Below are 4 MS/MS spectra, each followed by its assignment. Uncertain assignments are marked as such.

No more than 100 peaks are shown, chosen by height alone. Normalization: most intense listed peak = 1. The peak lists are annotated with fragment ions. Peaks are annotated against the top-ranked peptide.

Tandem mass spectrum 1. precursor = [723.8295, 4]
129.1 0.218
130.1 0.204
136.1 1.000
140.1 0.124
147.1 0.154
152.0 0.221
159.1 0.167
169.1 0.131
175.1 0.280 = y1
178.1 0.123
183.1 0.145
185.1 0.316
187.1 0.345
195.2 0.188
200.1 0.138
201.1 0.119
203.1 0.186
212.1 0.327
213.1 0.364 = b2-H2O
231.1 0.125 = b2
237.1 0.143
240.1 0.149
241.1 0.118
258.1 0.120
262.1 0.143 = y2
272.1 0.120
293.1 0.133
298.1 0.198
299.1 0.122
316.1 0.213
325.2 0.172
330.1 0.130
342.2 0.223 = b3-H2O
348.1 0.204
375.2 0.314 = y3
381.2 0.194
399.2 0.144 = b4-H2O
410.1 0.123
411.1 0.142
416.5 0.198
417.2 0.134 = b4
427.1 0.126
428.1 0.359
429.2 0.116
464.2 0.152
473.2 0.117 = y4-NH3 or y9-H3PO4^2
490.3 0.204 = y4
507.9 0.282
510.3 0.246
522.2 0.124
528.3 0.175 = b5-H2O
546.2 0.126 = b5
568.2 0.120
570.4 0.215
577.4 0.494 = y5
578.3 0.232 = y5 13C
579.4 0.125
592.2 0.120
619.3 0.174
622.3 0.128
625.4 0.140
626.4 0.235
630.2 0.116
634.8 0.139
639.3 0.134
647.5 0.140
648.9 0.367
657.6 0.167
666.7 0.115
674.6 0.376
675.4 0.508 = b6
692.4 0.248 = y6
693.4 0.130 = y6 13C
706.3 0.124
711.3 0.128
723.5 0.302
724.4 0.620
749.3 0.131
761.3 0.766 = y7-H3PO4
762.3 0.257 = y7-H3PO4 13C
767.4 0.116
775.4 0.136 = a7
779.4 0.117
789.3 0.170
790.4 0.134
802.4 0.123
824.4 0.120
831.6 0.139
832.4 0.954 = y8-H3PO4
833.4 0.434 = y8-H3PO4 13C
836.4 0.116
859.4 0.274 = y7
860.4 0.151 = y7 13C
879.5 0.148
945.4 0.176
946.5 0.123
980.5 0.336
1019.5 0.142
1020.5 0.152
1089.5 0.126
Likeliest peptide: ETEGEEQAQLLHVSSPNLAS(ph)DSDLSR, 90%
Calculated monoisotopic mass: 2891.2822 Da
Matched intensity: 33%
Order not fixed by the main ion series: E1-T2, E3-G4, Q7-A19

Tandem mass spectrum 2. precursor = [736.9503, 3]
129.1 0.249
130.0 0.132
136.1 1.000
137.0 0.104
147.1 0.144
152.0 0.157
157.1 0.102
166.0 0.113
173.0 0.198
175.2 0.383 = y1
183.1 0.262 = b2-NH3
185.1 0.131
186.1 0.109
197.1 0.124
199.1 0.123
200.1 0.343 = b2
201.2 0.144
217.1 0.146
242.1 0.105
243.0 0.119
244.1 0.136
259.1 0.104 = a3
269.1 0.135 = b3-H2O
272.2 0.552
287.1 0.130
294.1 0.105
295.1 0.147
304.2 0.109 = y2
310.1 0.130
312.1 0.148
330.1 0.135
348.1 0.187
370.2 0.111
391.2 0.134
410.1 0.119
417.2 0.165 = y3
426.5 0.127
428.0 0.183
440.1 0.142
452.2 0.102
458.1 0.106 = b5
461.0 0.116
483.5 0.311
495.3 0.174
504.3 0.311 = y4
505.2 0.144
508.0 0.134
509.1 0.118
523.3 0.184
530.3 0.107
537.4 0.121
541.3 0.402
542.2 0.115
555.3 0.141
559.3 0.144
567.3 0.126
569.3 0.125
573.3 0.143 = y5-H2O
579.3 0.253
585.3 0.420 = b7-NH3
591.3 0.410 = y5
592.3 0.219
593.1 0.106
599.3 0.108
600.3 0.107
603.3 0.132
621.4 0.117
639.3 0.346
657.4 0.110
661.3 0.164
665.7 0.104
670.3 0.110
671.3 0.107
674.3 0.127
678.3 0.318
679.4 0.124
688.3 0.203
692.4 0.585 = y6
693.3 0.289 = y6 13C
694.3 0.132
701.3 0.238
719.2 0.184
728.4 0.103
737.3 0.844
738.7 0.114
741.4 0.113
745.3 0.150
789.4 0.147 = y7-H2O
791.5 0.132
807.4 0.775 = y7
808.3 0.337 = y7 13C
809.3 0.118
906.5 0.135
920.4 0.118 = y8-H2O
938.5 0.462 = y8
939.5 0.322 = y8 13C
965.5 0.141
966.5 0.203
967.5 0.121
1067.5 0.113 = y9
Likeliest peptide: AQSNGSGNGS(ph)DSEMDTSSLER, 40%; or AQSNGSGNGSDS(ph)EMDTSSLER, 30%; or AQSNGS(ph)GNGSDSEMDTSSLER, 30%
Positional isomers that this scan does not fully resolve.

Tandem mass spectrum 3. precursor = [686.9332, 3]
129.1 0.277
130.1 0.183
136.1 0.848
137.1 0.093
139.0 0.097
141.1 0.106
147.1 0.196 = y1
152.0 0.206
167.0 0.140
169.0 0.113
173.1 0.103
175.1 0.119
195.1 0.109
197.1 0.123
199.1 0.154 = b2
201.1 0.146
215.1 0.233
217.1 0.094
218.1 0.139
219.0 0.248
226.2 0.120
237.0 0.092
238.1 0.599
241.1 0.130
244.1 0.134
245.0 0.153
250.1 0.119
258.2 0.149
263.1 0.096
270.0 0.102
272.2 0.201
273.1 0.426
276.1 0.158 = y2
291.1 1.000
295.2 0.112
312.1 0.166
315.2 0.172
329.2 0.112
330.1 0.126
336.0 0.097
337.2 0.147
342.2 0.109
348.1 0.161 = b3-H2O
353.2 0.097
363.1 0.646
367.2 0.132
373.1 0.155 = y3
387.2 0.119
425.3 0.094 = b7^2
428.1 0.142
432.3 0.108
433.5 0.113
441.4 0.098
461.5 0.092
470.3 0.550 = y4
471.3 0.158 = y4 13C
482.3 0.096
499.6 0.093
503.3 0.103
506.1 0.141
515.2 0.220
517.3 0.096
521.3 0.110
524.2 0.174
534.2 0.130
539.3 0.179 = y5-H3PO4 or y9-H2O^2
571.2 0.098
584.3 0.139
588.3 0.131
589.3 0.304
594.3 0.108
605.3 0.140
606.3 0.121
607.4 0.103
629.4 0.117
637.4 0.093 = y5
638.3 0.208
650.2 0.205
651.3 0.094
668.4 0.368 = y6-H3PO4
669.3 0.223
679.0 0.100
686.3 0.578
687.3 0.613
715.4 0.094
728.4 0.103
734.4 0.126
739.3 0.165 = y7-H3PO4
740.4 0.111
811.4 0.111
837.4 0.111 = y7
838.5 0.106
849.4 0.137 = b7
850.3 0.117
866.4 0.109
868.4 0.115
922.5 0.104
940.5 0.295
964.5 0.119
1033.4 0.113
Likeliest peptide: TPS(ph)PKEEDEEAES(ph)PPEK, 95%
Calculated monoisotopic mass: 2057.7756 Da
Matched intensity: 15%
Order not fixed by the main ion series: T1-P2, S3-E7, D8-E10, A11-E12

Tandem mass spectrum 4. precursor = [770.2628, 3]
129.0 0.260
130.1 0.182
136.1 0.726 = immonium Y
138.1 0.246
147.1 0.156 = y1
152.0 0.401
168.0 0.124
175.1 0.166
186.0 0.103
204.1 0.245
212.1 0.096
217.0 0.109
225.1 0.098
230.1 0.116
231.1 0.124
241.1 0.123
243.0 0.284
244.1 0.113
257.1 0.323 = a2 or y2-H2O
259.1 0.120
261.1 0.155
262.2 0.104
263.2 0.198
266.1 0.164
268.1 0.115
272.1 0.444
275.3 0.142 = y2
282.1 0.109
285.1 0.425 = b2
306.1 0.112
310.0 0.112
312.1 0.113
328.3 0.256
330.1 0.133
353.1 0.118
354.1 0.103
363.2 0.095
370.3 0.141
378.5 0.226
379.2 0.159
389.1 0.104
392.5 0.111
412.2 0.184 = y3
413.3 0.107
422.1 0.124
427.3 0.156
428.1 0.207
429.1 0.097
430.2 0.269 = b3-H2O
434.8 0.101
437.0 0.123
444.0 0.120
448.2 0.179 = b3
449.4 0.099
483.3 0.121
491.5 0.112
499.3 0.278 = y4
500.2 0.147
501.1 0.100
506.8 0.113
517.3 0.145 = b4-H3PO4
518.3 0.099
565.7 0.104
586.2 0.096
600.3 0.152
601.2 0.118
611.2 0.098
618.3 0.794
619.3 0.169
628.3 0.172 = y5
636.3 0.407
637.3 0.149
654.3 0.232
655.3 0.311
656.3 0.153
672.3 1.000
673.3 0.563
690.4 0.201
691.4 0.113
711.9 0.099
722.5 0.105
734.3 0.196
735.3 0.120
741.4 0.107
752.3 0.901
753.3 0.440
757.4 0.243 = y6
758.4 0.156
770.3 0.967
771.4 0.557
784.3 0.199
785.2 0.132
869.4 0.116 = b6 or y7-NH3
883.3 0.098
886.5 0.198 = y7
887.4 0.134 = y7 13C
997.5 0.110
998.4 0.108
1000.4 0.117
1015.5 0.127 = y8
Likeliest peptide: HFYS(ph)S(ph)SES(ph)EEEEESHKK, 50%; or HFYS(ph)SS(ph)ES(ph)EEEEESHKK, 30%; or HFYS(ph)S(ph)S(ph)ESEEEEESHKK, 10%; or HFYSS(ph)S(ph)ES(ph)EEEEESHKK, 5%
Positional isomers that this scan does not fully resolve.

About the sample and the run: The material is from Mus musculus. The instrument was Orbitrap Fusion Lumos. Expect fragment mass errors of up to 0.5 m/z.